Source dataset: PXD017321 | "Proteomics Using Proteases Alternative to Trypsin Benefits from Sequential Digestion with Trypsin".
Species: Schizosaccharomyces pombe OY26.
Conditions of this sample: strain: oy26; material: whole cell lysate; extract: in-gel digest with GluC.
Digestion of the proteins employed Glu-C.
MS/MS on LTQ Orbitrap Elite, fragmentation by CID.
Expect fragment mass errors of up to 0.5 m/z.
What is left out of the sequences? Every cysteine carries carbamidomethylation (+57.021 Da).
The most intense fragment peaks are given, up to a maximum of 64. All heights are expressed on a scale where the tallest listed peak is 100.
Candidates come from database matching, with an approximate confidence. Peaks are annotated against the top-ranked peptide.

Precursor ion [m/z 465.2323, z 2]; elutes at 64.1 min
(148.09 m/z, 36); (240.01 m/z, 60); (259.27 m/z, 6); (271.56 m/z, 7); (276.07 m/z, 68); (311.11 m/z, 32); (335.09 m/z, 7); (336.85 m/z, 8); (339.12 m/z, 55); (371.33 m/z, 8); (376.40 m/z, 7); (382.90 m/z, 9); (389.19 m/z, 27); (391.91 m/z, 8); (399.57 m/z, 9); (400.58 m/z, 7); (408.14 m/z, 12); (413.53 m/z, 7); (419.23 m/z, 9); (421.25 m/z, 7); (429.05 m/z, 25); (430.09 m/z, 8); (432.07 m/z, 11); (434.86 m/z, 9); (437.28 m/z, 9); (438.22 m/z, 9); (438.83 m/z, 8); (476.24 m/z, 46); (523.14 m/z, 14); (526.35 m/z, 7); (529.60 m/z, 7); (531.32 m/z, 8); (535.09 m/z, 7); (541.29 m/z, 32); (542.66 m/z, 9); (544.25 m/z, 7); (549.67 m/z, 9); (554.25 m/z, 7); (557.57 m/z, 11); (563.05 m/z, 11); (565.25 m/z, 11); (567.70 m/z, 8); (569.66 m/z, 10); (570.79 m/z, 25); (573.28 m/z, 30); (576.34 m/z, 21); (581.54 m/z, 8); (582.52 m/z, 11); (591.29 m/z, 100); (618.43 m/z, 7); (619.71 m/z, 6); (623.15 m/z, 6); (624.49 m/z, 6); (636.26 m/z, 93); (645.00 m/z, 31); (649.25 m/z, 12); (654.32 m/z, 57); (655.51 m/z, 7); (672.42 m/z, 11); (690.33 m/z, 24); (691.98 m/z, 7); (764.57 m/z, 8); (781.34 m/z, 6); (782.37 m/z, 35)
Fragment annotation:
| m/z | ion |
|---|---|
| 148.09 | y1 |
| 276.07 | y2 |
| 389.19 | y3 |
| 476.24 | y4 |
| 591.29 | y5 |
| 690.33 | y6 |
| 240.01 | b2 |
| 339.12 | b3 |
| 541.29 | b5 |
| 654.32 | b6 |
| 782.37 | b7 |
| 573.28 | y5-H2O |
| 523.14 | b5-H2O |
| 636.26 | b6-H2O |
| 311.11 | a3 |
| 655.51 | b6+i |
Assignment: [Gln->pyro-Glu]-QQVDSLKE, 99%
Modifications: cyclisation to pyroglutamate on the N-terminus
Chemical formula: C39H64N10O16
Calculated mass: 928.4502 Da
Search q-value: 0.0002
From protein: Meiotically up-regulated gene 64 protein (mug64, Q10253)
Location: 52-59
Taxon: Schizosaccharomyces pombe
Measured neutral mass: 928.450 Da
Residues the ladder does not order: Q1-Q2